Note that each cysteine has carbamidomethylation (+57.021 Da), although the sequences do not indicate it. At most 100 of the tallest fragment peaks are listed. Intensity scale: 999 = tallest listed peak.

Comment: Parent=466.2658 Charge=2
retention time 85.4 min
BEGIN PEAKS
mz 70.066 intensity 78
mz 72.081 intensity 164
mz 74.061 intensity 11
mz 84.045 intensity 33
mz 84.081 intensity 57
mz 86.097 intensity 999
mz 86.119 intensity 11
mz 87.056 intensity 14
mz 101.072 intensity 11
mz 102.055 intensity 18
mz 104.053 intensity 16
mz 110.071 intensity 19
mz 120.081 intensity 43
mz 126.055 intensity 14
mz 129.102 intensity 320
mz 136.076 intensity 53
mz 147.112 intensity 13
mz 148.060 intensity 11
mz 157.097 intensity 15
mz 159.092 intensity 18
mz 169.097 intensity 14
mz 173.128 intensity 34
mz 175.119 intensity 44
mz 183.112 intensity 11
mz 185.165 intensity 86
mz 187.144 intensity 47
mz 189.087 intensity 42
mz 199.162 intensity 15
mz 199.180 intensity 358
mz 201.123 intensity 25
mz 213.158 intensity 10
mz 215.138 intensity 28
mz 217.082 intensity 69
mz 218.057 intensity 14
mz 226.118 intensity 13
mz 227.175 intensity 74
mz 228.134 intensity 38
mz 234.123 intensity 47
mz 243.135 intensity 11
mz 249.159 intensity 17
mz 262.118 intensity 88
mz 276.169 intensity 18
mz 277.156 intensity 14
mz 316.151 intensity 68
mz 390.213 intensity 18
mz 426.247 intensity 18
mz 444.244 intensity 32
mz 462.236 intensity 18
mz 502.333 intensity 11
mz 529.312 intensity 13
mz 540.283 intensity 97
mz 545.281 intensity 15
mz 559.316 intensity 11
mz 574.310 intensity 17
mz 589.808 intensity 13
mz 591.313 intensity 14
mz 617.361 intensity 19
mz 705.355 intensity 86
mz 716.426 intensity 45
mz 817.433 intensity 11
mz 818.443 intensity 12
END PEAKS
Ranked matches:
- IINFKPAE - 99%
Modifications: none
Precursor mass error: -0.5 ppm
Cleavages seen: 6 of 7
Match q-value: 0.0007
Order not shown by the fragments: P6-A7
Ion assignments: 86.097 = Imm-L/I | 199.180 = a2 | 262.118 = internal NF | 705.355 = y6 | 70.066 = Imm-P | 227.175 = b2 | 316.151 = y3 | 84.081 = Imm-K-NH3 | 234.123 = internal NF-CO | 120.081 = Imm-F | 228.134 = internal IN | 84.045 = Imm-E-H2O | 444.244 = y4 | 276.169 = internal FK | 102.055 = Imm-E | 390.213 = internal NFK | 169.097 = internal PA | 591.313 = y5 | 87.056 = Imm-N | 818.443 = y7 | 148.060 = y1

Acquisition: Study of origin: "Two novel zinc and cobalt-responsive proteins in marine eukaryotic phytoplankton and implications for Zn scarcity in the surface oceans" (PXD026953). Sample conditions: organism: Thalassiosira pseudonana; strain: CCMP1335; material: whole cells; treatment: zinc added (no cobalt); time: log phase; medium: EDTA-buffered trace metal seawater medium. Protease for the digest: trypsin. These spectra were measured on Q Exactive.